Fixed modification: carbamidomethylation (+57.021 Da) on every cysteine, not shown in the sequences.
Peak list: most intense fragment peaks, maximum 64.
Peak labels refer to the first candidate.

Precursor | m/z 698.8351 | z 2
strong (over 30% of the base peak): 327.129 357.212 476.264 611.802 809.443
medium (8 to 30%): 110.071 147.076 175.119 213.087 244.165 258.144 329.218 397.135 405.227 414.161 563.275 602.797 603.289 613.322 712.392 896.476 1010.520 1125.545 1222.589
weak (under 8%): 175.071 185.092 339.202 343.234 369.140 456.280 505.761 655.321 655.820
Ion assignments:
ion	m/z
y1 +R	175.119
y4 +GML	476.264
y5 +H	613.322
y6 +V	712.392
y7 +P	809.443
y7^2+	405.227
y8 +S	896.476
y9 +N	1010.520
y9^2+	505.761
y10 +D	1125.545
y10^2+	563.275
y11 +P	1222.589
y11^2+	611.802
y12^2+ +S	655.321
b2 +SS	175.071
y11-H2O^2+	602.797
y11-NH3^2+	603.289
b4-H2O	369.140
a2	147.076
SP internal	185.092
PD internal	213.087
PDN internal	327.129
SPDN internal	414.161
imm(H)	110.071
y12^2+ 13C	655.820
Proposed sequence: SSPDNSPVHGMLR
Est. probability: 99%
Other contenders: n/a
Calculated monoisotopic mass: 1395.6565 Da; Precursor mass error: -0.6 ppm; Matched intensity: 81%; Backbone bonds with an ion: 10 of 12; From protein: Calcium-activated potassium channel subunit alpha-1 (KCNMA1, Q12791); Residues: 977-989; Taxon: Homo sapiens; Neutral mass: 1395.656 Da; Order taken from the database: G10-L12

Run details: Organism of origin: Homo sapiens. Sample conditions: clinical group: histologically normal; time: adult; material: colon; extract: basic reversed-phase peptide fractionation; method: basic reversed-phase fractionation, LTQ Orbitrap Elite; fraction: 06. Peptides were generated by digestion with trypsin. Ions fragmented via HCD.